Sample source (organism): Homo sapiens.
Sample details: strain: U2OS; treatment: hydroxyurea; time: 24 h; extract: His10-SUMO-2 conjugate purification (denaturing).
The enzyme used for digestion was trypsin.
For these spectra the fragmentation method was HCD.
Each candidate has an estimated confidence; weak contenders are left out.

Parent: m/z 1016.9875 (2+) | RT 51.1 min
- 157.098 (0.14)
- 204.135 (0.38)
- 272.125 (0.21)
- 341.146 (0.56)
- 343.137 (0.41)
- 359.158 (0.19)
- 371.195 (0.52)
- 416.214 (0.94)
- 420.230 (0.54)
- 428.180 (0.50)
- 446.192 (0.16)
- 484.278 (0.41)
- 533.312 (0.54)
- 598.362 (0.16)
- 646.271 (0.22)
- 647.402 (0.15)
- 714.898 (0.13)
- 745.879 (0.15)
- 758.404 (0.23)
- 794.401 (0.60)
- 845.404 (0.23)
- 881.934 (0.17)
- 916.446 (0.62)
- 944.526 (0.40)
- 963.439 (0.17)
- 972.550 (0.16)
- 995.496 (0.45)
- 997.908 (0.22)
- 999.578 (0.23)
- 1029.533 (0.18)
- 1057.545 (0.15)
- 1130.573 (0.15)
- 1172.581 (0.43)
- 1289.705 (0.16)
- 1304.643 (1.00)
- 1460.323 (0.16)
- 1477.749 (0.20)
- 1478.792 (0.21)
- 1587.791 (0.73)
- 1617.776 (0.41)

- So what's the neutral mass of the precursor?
  Result 2031.960 Da; calc: (m/z − 1.00728) × 2.

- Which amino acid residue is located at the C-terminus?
  Lysine, symbol K.

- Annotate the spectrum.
  204.135	y2+ +GK
416.214	y4+ +PD
646.271	y6+ +DD
845.404	y8+ +AK
916.446	y9+ +A
1029.533	y10+ +L
1130.573	y11+ +T
1304.643	y13+ +SS
745.879	y15++ +SV
1587.791	y16+ +P
794.401	y16++
157.098	b1+ +(+43.01)-L
272.125	b2+ +D
359.158	b3+ +S
446.192	b4+ +S
1617.776	b16+
341.146	b3-H2O+
428.180	b4-H2O+
371.195	internal-SPSV

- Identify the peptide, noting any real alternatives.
  (+43.01)-LDSSPSVSSTLAAKDDPDGK
Estimated confidence: high
Also possible: none

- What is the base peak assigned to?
  The identity of the m/z 1304.643 peak is y13+: the last 13 residues (SSTLAAKDDPDGK), charge 1+.

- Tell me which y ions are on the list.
  y2, y4, y6, y8, y9, y10, y11, y13, y15 and y16.